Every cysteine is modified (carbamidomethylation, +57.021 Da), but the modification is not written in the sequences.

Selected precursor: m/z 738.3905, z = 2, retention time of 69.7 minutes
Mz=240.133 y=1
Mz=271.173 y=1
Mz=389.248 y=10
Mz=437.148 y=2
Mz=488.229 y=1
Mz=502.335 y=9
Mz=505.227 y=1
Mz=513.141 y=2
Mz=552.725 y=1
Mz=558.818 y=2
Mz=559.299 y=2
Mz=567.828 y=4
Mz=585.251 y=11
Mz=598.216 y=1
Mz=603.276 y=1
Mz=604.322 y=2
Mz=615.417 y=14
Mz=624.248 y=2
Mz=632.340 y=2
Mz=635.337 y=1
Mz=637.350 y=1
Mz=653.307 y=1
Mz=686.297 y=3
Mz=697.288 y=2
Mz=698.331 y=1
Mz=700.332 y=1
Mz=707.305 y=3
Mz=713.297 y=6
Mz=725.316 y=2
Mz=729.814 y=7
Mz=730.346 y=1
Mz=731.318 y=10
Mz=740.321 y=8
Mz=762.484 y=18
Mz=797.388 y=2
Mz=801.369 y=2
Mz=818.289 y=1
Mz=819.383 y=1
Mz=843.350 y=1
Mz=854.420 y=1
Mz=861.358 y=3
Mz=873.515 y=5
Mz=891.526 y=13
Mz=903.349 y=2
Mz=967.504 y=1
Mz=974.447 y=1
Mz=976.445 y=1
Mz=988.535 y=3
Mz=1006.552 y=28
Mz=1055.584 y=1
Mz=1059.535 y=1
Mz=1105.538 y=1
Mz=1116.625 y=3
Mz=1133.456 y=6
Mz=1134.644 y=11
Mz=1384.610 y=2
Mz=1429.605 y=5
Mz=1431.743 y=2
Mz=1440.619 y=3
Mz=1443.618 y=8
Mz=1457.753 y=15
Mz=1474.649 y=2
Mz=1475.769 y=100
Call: (-17.03)-QTEKDEFLITLR
Estimated confidence: 0.99
PTMs: cyclisation to pyroglutamate on the N-terminus; Chemical formula: C66H106N16O22; Precursor mass error: -0.2 ppm; Matched intensity: 66%; Protein: Uncharacterized protein si:ch211-288g17.4 (si:ch211-288g17.4, A0A6P6LUS9); Precursor neutral mass: 1474.766 Da; Order not shown by the fragments: Q1-E3, T10-R12
Ion assignments: 1475.769 [p], 1006.552 [y(8)], 762.484 [y(6)], 615.417 [y(5)], 891.526 [y(7)], 585.251 [b(5)], 1134.644 [y(9)], 389.248 [y(3)], 502.335 [y(4)], 873.515 [y(7)-H2O], 567.828 [y(9)++], 861.358 [b(7)], 1116.625 [y(9)-H2O], 988.535 [y(8)-H2O], 558.818 [y(9)-H2O++], 505.227 [DEFL internal], 843.350 [b(7)-H2O], 271.173 [y(2)-NH3], 974.447 [b(8)]

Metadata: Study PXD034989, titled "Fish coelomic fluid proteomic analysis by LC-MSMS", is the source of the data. For digestion, trypsin was used. Instrument used: timsTOF Pro.